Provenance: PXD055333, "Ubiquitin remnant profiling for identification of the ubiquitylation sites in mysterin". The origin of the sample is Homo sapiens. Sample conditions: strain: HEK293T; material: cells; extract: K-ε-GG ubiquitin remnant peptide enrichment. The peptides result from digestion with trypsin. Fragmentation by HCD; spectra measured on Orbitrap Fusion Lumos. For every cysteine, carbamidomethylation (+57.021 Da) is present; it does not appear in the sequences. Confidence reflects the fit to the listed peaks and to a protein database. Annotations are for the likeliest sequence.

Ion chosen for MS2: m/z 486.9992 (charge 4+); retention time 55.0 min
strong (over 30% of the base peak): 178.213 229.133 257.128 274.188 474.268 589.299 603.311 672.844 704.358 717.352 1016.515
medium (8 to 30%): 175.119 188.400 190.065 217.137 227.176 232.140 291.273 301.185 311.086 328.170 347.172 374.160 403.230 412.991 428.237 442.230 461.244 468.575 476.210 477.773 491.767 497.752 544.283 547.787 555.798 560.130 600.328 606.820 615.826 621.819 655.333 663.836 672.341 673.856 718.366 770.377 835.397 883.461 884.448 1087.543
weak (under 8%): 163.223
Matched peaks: 175.119: y1 +R; 274.188: y2 +V; 403.230: y3 +E; 474.268: y4 +A; 603.311: y5 +E; 704.358: y6 +T; 835.397: y7 +M; 374.160: b3 +GCR; 770.377: b6 +PGK(+114.04); 883.461: b7 +I; 442.230: b7 2+; 491.767: b8 2+ +V; 555.798: b9 2+ +Q; 190.065: a2
Putative peptide: GCRPGK(+114.04)IVQMTEAEVR (0.99)
Modifications: a diglycine remnant of ubiquitin on K6
Elemental formula: C79H137N27O26S2
Theoretical neutral mass: 1943.9669 Da
Share of listed intensity explained: 38%
Cleavages seen: 11 of 15
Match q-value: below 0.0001
From protein: Serine/threonine-protein phosphatase PP1-beta catalytic subunit (PPP1CB, P62140)
Protein positions: 20-35
Species: Homo sapiens